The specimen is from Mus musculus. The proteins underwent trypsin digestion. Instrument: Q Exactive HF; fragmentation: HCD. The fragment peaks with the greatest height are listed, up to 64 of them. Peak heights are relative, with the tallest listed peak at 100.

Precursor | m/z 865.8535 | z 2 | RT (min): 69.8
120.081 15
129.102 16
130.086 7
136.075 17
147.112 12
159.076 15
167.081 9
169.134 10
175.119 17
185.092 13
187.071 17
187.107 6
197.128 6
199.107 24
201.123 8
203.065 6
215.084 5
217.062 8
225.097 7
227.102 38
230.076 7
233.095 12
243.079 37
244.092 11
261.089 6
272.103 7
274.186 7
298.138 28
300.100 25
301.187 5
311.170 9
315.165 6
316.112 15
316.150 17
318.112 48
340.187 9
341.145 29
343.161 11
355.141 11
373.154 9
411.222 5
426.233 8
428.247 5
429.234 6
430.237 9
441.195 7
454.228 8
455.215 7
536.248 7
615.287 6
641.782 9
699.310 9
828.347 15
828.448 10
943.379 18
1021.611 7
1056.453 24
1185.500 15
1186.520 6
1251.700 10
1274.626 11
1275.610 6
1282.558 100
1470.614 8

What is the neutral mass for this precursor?
1729.692 Da, calculated as (m/z − 1.00728) × 2.

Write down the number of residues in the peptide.
14 residues in total.

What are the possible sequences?
EMGMPELDEYTMER
Probability: 0.99

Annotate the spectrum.
136.075 (immonium Y), 175.119 (y1), 199.107 (internal-PE-CO), 227.102 (internal-PE), 233.095 (a2), 243.079 (b2-H2O), 261.089 (b2), 300.100 (b3-H2O), 318.112 (b3), 340.187 (internal-PEL), 455.215 (internal-PELD), 536.248 (y4), 641.782 (y10++), 699.310 (y5), 828.347 (y6), 943.379 (y7), 1056.453 (y8), 1185.500 (y9), 1282.558 (y10), 1470.614 (y12)

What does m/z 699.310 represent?
What appears at m/z 699.310 is y5, namely the last 5 residues (YTMER), charge 1+.

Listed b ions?
b2 and b3.

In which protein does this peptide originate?
Protein Jade-1 (Jade1, Q6ZPI0), residues 161 to 174.